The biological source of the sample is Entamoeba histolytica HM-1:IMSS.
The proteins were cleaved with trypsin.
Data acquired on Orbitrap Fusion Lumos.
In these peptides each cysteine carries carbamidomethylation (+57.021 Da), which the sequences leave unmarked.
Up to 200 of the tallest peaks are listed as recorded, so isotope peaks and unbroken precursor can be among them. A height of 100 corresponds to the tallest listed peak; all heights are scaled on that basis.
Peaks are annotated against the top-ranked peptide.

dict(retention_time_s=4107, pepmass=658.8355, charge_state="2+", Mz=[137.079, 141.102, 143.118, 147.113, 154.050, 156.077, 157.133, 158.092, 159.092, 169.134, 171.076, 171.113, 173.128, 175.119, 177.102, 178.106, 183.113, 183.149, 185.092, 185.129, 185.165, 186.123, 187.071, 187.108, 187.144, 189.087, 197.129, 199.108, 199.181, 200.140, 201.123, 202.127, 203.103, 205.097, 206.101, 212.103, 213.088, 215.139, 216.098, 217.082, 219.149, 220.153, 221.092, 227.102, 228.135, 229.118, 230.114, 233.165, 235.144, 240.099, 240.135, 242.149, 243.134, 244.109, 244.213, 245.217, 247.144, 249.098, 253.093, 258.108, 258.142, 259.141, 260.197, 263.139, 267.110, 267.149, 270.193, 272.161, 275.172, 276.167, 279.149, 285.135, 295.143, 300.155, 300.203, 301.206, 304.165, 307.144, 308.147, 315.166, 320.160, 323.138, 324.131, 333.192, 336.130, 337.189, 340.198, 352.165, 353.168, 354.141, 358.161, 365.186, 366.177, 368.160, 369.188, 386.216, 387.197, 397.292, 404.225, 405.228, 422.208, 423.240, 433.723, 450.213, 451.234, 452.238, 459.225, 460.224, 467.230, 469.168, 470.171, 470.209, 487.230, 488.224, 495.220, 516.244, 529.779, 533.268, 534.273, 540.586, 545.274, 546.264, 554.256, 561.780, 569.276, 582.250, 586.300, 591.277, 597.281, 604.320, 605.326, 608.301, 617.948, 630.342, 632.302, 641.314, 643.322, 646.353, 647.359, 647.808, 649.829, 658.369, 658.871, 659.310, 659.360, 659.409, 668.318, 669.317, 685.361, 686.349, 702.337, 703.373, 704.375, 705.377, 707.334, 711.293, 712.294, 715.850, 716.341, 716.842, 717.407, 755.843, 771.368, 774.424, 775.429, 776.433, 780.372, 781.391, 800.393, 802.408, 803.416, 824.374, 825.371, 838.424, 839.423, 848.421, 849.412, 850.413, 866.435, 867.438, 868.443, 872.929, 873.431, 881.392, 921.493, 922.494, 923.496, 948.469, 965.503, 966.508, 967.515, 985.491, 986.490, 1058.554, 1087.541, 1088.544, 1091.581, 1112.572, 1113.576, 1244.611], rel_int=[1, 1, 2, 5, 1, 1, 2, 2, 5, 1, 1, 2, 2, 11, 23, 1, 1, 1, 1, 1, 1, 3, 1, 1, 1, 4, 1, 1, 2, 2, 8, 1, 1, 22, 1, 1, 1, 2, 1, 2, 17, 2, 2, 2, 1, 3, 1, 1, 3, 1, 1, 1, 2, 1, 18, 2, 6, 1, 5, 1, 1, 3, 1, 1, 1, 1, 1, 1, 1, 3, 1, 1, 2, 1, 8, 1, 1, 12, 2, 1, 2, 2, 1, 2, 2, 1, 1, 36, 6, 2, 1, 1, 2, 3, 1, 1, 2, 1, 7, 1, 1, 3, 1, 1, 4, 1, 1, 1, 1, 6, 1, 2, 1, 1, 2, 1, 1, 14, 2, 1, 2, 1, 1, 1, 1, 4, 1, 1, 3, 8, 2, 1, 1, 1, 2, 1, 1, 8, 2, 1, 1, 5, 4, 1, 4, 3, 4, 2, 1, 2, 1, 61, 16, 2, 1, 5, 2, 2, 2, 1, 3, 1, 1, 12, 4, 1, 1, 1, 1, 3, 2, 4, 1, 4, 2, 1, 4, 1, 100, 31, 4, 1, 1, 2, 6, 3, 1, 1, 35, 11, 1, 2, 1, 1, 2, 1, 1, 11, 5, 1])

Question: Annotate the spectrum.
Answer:
y1 175.119
y2 276.167
y3 404.225
y4 533.268
y5 646.353
y6 703.373
y7 866.435
y7(2+) 433.723
y8 965.503
y9 1112.572
b2 205.097
b3 352.165
b4 451.234
y1-17 158.092
y2-17 259.141
y3-18 386.216
y3-17 387.197
y4-17 516.244
y5-17(2+) 315.166
y6-18 685.361
y6-17 686.349
y7-18 848.421
y7-17 849.412
a2 177.102
a4 423.240
precursor-18(2+) 649.829
int. GI-28 143.118
int. GI 171.113
int. QT-18 212.103
int. IE-28 215.139
int. FV-28 219.149
int. YG 221.092
int. QT 230.114
int. VY-28 235.144
int. EQ-18 240.099
int. IE 243.134
int. FV 247.144
int. EQ 258.108
int. VY 263.139
int. FF-28 267.149
int. FF 295.143
int. GIE 300.155
int. VYG 320.160
int. FVYG 467.230
a2 13C 178.106
b2 13C 206.101
int. FV-28 13C 220.153
b3 13C 353.168
y3 13C 405.228
b4 13C 452.238
y4 13C 534.273
y5 13C 647.359
y6 13C 704.375
y6 13C2 705.377
y7-17 13C 850.413
y7 13C 867.438
y7 13C2 868.443
y8 13C 966.508
y8 13C2 967.515
y9 13C 1113.576

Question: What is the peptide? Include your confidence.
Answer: GFFVYGIEQTR
Estimated confidence: 0.99

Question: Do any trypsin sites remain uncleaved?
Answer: No missed sites.

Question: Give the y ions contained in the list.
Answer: y1, y2, y3, y4, y5, y6, y7, y8 and y9.

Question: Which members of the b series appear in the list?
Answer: b2, b3 and b4.